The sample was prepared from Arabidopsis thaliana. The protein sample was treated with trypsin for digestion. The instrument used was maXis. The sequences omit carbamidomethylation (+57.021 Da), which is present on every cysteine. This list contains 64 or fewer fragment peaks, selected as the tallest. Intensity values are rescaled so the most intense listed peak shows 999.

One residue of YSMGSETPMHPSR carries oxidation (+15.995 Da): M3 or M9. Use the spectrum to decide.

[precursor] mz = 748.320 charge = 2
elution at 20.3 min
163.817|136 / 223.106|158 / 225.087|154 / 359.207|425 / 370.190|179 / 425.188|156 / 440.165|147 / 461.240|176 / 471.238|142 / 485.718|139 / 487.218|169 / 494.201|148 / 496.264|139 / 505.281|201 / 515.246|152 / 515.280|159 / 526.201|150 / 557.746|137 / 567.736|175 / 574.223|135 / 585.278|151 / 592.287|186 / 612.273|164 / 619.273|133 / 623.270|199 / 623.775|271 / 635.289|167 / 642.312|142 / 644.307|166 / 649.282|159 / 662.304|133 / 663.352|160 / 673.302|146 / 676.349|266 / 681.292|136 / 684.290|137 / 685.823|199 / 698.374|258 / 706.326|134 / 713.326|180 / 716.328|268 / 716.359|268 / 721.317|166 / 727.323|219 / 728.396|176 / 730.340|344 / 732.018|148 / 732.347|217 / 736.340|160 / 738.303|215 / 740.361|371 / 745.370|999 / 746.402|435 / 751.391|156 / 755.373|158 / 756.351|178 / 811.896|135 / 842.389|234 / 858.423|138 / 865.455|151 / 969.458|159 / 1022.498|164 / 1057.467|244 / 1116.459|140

Compatible with b5 at 526.201, y6 at 740.361 and y9 at 1057.467: M9. Not compatible: M3. M9 bears the modification, and the peptide is YSMGSETPM[+15.9949]HPSR.

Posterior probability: 99%
Explained peaks: 359.207 is y3, 496.264 is y4, 740.361 is y6, 485.718 is y8²⁺, 1057.467 is y9, 557.746 is y10²⁺, 623.270 is y11²⁺, 526.201 is b5, 676.349 is y6-CH4SO, 223.106 is a2, 623.775 is y11²⁺+i